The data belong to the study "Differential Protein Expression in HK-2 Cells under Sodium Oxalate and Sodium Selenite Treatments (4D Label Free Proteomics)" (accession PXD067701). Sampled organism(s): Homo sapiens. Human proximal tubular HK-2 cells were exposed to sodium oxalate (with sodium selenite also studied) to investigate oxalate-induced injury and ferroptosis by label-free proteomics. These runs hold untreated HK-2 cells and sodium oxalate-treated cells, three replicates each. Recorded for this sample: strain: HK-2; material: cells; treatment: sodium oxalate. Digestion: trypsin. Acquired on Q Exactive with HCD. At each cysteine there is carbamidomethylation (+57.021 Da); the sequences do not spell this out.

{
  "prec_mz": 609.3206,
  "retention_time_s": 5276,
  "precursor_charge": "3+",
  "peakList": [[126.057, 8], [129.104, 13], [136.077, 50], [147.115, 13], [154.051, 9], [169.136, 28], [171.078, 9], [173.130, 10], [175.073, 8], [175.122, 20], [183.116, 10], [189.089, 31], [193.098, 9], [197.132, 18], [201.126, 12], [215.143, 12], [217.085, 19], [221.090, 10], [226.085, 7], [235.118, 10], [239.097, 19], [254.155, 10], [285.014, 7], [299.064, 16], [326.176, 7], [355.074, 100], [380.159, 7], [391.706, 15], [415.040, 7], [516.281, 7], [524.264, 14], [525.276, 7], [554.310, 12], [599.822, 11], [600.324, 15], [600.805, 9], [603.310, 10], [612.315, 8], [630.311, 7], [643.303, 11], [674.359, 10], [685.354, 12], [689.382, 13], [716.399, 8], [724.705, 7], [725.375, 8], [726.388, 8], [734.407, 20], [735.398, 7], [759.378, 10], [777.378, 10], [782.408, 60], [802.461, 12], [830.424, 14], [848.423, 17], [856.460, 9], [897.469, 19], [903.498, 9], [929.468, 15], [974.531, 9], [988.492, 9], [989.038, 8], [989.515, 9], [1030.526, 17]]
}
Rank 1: HPAFAPLYFPMELHR - confident, 99%
Monoisotopic mass: 1824.9134 Da
Cleavages seen: 9 of 14
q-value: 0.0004
Protein match: Heme oxygenase 2 (HMOX2, P30519)
Location: 91-105
Precursor neutral mass: 1824.940 Da
Peaks accounted for:
y6: 782.408
imm Y: 136.077
b7: 734.407
y1: 175.122
b8: 897.469
y7: 929.468
y6^2: 391.706
b5: 524.264
y5: 685.354
y4: 554.310
b2: 235.118
y9^2: 603.310
b7-H2O: 716.399